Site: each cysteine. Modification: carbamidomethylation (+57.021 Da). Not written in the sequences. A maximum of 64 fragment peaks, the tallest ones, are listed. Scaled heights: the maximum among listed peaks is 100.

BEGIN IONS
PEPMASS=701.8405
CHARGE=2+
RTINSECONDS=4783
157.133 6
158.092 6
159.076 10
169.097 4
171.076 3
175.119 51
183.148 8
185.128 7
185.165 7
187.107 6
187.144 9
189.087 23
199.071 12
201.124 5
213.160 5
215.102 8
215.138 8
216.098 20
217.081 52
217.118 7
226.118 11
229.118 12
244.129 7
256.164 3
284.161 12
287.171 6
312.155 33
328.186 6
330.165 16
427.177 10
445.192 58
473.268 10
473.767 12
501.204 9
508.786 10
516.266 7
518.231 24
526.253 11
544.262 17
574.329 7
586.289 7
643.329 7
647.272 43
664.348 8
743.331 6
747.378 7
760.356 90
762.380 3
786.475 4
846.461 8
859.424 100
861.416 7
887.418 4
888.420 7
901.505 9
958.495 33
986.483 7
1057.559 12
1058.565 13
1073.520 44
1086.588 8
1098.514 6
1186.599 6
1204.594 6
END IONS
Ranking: {"DTLDVVIENNDR": "99%"}
Elemental formula: C57H95N17O24
Precursor error: -5.1 ppm
Cleavages seen: 8 of 11
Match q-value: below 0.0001
Source protein: Lipoprotein, putative (SPO3883, Q5LLN9)
Location: 356-367
Observed mass: 1401.666 Da
Interpreted peaks: 175.12 is y1, 518.23 is y4, 647.27 is y5, 760.36 is y6, 859.42 is y7, 958.50 is y8, 1073.52 is y9, 1186.60 is y10, 217.08 is b2, 330.17 is b3, 445.19 is b4, 544.26 is b5, 643.33 is b6, 158.09 is y1-NH3, 501.20 is y4-NH3, 743.33 is y6-NH3, 199.07 is b2-H2O, 312.16 is b3-H2O, 427.18 is b4-H2O, 526.25 is b5-H2O, 189.09 is a2, 516.27 is a5, 185.17 is internal VI-CO, 187.11 is internal DV-CO, 187.14 is internal TL-CO, 201.12 is internal LD-CO, 213.16 is internal VI, 215.10 is internal DV, 215.14 is internal TL, 229.12 is internal LD, 328.19 is internal LDV
Apparently also in the isolation window: TGGVNADVIALSQR/2 at m/z 700.88, with 159.08 is b2, 216.10 is b3, 574.33 is y5, 901.51 is y8, 1086.59 is y10

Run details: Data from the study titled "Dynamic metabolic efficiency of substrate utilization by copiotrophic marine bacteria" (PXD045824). Species listed for the study: Alteromonas macleodii and Ruegeria pomeroyi DSS-3. Enzymatic digestion was performed using trypsin. The measurements were made on Orbitrap Fusion.